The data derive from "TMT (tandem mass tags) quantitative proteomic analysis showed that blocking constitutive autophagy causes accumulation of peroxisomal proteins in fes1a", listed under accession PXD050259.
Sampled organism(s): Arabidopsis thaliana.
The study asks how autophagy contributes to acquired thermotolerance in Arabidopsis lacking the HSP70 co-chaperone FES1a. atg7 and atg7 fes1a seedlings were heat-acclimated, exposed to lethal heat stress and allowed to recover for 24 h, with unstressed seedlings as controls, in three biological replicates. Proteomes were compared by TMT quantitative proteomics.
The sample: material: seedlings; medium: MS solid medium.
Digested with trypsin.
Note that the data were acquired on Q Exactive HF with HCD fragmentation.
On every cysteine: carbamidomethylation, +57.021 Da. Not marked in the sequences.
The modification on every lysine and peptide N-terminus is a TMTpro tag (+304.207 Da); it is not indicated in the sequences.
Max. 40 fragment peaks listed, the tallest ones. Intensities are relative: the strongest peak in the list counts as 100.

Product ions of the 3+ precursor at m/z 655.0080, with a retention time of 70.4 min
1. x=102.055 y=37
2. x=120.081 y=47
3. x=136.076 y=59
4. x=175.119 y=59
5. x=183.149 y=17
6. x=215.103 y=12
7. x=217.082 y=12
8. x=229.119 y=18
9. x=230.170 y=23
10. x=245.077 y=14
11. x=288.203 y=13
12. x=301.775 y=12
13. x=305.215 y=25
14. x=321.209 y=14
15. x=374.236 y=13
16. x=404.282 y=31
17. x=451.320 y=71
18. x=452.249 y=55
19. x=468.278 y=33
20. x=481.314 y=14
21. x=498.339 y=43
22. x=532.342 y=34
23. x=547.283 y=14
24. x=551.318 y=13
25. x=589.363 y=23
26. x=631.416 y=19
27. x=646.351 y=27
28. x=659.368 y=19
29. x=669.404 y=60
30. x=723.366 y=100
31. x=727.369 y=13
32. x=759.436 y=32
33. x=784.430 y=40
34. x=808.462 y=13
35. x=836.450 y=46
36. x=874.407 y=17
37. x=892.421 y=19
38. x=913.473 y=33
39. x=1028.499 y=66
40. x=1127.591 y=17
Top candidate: M[Oxidation]VN[Deamidated]GLVDEDGNPLLR
Estimated probability: 95%
Formula: C77[13C]7H140N20[15N]2O29S
Calculated mass: 1962.0053 Da
Mass error: -1.6 ppm
Intensity explained: 54%
Cleavages seen: 11 of 14
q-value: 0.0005
Measured neutral mass: 1962.002 Da
Order not fixed by the main ion series: N3-G4, G10-N11, P12-L13
Assignments: 102.055 immonium E, 175.119 y1, 215.103 int VN[Deamidated], 217.082 int DE-CO, 245.077 int DE, 288.203 y2, 305.215 intact tag, 452.249 b1, 481.314 y4-NH3, 498.339 y4, 551.318 b2, 659.368 b4-CH4SO, 669.404 y6, 723.366 b4, 784.430 y7, 836.450 b5, 913.473 y8, 1028.499 y9